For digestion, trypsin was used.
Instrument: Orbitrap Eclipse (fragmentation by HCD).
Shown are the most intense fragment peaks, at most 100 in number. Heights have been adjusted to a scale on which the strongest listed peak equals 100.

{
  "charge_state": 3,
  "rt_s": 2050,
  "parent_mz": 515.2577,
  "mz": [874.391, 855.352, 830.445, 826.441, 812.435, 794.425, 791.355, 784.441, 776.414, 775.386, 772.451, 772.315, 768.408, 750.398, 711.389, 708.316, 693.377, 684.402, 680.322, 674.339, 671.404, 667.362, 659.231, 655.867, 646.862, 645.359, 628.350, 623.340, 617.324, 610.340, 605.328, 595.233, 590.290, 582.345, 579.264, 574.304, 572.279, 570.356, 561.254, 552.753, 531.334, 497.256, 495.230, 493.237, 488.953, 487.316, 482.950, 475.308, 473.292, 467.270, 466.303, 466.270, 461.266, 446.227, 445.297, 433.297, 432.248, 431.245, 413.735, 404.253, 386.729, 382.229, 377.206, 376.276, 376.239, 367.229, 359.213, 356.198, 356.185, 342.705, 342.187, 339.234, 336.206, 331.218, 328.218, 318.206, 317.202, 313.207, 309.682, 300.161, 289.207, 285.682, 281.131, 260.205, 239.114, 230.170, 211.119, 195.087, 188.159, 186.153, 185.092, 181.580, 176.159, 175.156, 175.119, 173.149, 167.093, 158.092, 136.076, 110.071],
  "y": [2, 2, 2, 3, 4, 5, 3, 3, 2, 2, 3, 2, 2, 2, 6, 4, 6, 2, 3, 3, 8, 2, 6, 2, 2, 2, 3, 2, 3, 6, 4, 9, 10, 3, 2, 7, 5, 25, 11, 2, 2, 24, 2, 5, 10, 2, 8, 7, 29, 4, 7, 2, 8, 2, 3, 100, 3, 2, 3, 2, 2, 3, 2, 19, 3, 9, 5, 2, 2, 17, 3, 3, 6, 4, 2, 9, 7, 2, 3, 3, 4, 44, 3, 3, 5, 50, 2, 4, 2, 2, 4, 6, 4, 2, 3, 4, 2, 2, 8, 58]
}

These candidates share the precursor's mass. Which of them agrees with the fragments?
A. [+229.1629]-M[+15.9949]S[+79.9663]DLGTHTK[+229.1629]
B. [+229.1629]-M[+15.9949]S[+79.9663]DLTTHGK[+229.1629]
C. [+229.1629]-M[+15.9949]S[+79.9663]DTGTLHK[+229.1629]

Option: B; peptide: [+229.1629]-M[+15.9949]S[+79.9663]DLTTHGK[+229.1629]. Looking at matched b and y ions, we get 6 for A, 11 for B and 3 for C.

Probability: 0.99
Assigned peaks: 433.297 is y2, 110.071 is immonium H, 230.170 is whole tag, 285.682 is y3++, 570.356 is y3, 376.276 is y1, 561.254 is b3-H3PO4, 595.233 is b3-CH4SO, 671.404 is y4, 336.206 is y4++, 659.231 is b3, 239.114 is internal TH, 195.087 is internal HG, 708.316 is b4-CH4SO, 772.451 is y5, 674.339 is b4-H3PO4, 775.386 is b5-H3PO4, 386.729 is y5++, 167.093 is internal HG-CO, 377.206 is b1, 855.352 is b5-H2O, 211.119 is internal TH-CO, 772.315 is b4, 446.227 is b2-H3PO4